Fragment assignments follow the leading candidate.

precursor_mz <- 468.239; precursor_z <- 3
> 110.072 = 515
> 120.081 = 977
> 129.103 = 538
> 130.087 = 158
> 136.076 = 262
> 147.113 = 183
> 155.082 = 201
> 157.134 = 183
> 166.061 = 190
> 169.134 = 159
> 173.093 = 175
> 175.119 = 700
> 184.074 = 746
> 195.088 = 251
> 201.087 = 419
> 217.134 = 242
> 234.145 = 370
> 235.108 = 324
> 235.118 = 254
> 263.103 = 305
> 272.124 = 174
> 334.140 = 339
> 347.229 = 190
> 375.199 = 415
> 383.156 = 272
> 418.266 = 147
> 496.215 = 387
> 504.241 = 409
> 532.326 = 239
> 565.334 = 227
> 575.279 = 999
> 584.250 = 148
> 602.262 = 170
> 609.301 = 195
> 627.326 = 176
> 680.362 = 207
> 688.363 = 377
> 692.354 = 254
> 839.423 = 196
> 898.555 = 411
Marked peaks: 175.119 y1 +R, 375.199 y3 +AE, 504.241 y4 +E, 575.279 y5 +A, 688.363 y6 +L, 602.262 b6, 383.156 b4-17, 584.250 b6-18, 272.124 int(AEA)
Candidate sequences:
* QAEAMALLAEAER (prob. 99%)
PTMs: none
Molecular formula: C58H99N17O21S
Calculated monoisotopic mass: 1401.6922 Da
Bond coverage: 6 of 12
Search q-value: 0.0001
From protein: Alpha-soluble NSF attachment protein (Napa, Q9DB05)
Position in protein: 7-19
Organism: Mus musculus
Order not shown by the fragments: Q1-A6, A11-E12

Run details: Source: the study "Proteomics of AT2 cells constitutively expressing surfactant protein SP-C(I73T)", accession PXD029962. The sample material stems from Mus musculus. Recorded for this sample: strain: C57BL/6J; material: isolated lung alveolar type 2 cells; genotype: wild type (WT/CreERT). Protease used: trypsin. Instrument and fragmentation method: Q Exactive HF, HCD.